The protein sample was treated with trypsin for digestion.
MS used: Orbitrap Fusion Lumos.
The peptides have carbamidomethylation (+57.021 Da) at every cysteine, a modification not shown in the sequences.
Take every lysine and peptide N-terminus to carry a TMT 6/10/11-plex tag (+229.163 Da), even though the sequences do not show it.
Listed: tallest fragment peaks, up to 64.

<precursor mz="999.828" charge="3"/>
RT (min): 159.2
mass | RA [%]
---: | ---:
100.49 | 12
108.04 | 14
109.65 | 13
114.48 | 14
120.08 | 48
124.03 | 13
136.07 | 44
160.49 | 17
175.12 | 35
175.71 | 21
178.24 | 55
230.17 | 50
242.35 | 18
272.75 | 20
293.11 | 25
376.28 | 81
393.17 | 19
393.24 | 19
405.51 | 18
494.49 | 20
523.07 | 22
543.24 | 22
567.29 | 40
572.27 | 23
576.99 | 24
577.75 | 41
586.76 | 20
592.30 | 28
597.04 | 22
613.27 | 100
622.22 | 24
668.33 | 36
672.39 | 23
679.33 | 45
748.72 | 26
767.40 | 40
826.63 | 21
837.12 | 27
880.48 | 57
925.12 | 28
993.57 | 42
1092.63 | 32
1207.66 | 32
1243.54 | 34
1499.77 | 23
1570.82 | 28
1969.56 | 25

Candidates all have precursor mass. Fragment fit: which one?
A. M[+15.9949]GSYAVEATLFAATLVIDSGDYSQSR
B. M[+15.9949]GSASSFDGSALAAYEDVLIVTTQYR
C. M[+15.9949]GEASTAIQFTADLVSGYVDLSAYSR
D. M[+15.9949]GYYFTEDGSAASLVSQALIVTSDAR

Best fit: B

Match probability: 0.99
Interpreted peaks: {"880.48": "y7", "230.17": "tag ion", "120.08": "imm F", "679.33": "b5", "136.07": "imm Y", "993.57": "y8", "567.29": "y4", "767.40": "y6", "668.33": "y5", "175.12": "y1", "1243.54": "b11", "1092.63": "y9", "1207.66": "y10", "592.30": "b4", "1570.82": "y13", "1499.77": "y12", "393.17": "int(TQY)"}